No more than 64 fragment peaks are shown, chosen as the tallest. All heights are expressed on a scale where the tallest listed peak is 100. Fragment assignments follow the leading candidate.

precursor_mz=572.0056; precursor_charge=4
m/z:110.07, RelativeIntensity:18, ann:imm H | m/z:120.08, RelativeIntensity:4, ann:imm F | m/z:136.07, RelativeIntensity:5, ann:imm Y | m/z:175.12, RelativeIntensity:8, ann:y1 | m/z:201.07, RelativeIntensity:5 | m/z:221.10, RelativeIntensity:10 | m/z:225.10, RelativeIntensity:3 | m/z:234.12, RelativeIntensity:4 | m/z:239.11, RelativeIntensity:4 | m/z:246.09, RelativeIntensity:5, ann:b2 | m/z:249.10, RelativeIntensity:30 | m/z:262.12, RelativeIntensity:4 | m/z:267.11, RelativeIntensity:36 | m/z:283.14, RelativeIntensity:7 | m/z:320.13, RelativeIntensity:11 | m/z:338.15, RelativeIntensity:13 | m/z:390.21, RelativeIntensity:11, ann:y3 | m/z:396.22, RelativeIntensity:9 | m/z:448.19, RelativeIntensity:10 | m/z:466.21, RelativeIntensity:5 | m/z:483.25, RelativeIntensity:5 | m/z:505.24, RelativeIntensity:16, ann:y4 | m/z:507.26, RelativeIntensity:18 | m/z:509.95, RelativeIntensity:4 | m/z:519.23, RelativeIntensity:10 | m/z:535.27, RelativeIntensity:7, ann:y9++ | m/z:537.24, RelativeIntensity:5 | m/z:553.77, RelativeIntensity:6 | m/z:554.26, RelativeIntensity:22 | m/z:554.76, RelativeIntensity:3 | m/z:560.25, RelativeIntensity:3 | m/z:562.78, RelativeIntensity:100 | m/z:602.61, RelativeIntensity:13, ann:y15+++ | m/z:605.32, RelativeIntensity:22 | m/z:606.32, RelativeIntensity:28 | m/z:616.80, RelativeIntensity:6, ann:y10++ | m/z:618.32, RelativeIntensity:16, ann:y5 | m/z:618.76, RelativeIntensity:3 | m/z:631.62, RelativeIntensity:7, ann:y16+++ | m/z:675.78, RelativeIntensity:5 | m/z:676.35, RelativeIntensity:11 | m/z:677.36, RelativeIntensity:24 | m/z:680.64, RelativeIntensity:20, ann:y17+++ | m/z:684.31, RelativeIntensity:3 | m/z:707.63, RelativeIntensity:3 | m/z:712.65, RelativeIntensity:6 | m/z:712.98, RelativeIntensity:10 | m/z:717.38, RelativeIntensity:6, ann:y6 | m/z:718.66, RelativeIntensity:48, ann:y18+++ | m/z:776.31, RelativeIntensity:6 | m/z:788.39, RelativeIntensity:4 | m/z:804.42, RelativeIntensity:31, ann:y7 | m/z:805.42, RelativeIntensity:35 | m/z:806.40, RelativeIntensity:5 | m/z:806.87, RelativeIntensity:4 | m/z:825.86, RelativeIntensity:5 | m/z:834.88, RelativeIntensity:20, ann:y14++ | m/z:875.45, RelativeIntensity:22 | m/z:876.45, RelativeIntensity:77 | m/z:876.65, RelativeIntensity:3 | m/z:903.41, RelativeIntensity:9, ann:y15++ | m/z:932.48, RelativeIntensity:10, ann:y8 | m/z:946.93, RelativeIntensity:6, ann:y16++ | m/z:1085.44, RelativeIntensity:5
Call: MNFSHGSYEYHQSVIDNTR (99%)
PTMs: none
Monoisotopic mass: 2283.9967 Da
Explained intensity: 30%
Bond coverage: 14 of 18
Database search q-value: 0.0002
Observed mass: 2283.993 Da
Residues whose order the peaks leave open: G6-E9, N17-T18

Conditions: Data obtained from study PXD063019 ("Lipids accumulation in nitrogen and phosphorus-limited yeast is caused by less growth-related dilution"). Species listed for the study: Yarrowia lipolytica and Rhodotorula toruloides. Sample conditions: strain: IFO0880; material: cells; method: label-free data-dependent acquisition, Orbitrap Fusion Lumos. The protease used was trypsin. Fragmentation was done with HCD.